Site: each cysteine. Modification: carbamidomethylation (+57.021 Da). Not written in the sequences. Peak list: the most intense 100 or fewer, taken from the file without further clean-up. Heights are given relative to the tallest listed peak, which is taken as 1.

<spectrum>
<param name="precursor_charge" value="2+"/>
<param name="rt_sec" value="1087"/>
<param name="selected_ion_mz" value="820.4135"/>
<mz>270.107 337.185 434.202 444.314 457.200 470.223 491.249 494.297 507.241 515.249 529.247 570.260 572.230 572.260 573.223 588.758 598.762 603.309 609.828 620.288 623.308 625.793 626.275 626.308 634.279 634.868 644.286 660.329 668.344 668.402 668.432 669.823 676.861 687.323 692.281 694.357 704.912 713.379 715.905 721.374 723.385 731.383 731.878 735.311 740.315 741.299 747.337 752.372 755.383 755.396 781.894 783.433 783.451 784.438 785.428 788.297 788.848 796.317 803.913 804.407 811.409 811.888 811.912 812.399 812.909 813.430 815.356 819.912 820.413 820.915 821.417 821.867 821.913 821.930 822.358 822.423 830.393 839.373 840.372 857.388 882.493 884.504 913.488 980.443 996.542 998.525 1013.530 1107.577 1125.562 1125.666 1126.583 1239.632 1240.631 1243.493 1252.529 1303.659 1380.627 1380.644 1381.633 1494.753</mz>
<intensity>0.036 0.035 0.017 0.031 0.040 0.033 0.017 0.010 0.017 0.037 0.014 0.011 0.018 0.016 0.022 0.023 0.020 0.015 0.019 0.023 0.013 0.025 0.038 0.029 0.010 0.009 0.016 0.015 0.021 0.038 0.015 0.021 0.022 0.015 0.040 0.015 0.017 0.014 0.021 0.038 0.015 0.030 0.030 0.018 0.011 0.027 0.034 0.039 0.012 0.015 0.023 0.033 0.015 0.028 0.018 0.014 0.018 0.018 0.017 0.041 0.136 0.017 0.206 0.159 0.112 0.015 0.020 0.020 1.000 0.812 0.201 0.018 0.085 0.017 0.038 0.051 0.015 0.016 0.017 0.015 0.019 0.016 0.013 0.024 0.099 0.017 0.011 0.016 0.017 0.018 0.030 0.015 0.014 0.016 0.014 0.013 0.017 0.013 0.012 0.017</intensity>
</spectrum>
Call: [+42.0106]-ASSLNENVDHSALLK
How sure: 0.60
Next best: anything else [0.40]
Peak identities: 444.314 y4 | 668.402 y6 | 783.433 y7 | 882.493 y8 | 996.542 y9 | 1239.632 y11 | 676.861 y12²⁺ | 515.249 b5 | 644.286 b6 | 857.388 b8 | 598.762 b11²⁺ | 634.279 b12²⁺ | 1380.644 b13 | 1107.577 y10-H2O | 668.344 y12-NH3²⁺ | 755.383 y14-NH3²⁺ | 270.107 b3-H2O | 626.275 b6-H2O | 740.315 b7-H2O | 741.299 b7-NH3 | 839.373 b8-H2O | 840.372 b8-NH3 | 811.409 prec-H2O²⁺ | 811.912 prec-NH3²⁺ | 820.413 prec²⁺ | 457.200 internal NENV | 784.438 y7 13C | 820.915 prec²⁺ 13C | 821.417 prec²⁺ 13C2 | 821.913 prec²⁺ 13C3 | 1240.631 y11 13C

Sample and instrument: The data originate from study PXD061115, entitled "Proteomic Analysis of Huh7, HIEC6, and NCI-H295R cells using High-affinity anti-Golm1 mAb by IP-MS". The sample material stems from Homo sapiens. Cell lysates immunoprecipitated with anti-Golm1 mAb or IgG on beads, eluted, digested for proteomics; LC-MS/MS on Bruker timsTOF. Conditions of this sample: strain: HIEC-6; treatment: anti-Golm1 (GP73) antibody pull-down; extract: immunoprecipitation. Enzyme: trypsin. MS/MS acquired on Bruker Daltonics timsTOF series.